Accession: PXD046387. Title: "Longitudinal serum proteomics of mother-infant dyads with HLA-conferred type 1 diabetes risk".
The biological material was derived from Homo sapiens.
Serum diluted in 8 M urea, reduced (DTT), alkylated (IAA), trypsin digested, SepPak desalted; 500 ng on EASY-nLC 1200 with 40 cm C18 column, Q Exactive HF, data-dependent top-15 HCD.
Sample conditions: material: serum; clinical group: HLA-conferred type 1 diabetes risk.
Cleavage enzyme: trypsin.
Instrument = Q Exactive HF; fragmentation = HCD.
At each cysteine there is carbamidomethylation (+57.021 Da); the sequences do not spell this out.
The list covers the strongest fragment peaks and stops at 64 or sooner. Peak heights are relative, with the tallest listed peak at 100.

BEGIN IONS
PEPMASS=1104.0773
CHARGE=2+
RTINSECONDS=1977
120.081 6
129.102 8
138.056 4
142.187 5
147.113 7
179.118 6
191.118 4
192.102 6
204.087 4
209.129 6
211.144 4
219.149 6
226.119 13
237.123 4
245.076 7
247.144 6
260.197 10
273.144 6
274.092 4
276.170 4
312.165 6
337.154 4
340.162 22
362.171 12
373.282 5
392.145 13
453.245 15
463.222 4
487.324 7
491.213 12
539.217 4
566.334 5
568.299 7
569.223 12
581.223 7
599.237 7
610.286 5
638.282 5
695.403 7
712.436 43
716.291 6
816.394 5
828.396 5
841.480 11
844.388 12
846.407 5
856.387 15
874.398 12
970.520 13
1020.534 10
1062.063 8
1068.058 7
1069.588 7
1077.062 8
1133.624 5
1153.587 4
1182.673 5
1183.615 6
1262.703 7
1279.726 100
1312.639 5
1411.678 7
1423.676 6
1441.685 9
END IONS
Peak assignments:
ion	m/z
y1 +K	147.11
y2 +I	260.20
y3 +L	373.28
y4 +N	487.32
y6 +PQ	712.44
y7 +E	841.48
y8 +E	970.52
y9 +V	1069.59
y10 +L	1182.67
y11 +P	1279.73
b2 +VF	247.14
b3 +D	362.17
b4 +E	491.21
b5 +F	638.28
y1-H2O	129.10
y6-NH3	695.40
y11-NH3	1262.70
a2	219.15
a4	463.22
a5	610.29
internal-PL	211.14
internal-PQ	226.12
internal-DE	245.08
internal-PQN	340.16
internal-FDE	392.15
internal-PQNL	453.25
internal-FDEF	539.22
internal-PQNLI	566.33
internal-PLVEE	568.30
immonium F	120.08
Proposed sequence: VFDEFK(+162.05)PLVEEPQNLIK (strong)
Molecular formula: C102H159N21O33
Calculated mass: 2206.1409 Da
Share of listed intensity explained: 63%
Backbone bonds with an ion: 14 of 16
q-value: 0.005
Protein: Albumin (ALB, P02768)
Protein positions: 397-413
Species: Homo sapiens
Order taken from the database: V1-F2, P12-Q13